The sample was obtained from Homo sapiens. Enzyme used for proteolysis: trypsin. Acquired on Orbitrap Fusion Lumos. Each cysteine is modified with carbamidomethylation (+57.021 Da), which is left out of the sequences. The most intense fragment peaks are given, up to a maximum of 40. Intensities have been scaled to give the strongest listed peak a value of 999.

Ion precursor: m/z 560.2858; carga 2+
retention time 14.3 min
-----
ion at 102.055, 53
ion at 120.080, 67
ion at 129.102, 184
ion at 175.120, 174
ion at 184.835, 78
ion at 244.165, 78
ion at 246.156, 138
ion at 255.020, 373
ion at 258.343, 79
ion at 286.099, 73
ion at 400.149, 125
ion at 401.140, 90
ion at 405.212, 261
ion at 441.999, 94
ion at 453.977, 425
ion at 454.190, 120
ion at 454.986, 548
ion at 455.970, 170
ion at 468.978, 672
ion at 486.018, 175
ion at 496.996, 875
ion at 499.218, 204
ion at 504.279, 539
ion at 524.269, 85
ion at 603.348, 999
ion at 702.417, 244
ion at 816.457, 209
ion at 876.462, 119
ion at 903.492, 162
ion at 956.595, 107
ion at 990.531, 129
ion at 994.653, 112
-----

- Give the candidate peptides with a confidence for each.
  {"ESSNVVVTER": 0.99}

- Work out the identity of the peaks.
  603.348  y5+
504.279  y4+
405.212  y3+
702.417  y6+
816.457  y7+
499.218  b5-H2O+
175.120  y1+
903.492  y8+
990.531  y9+
400.149  b4-H2O+
102.055  a1+

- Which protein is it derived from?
  Desmoglein-1 (DSG1, Q02413), residues 916 to 925.

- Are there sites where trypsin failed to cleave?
  No, none.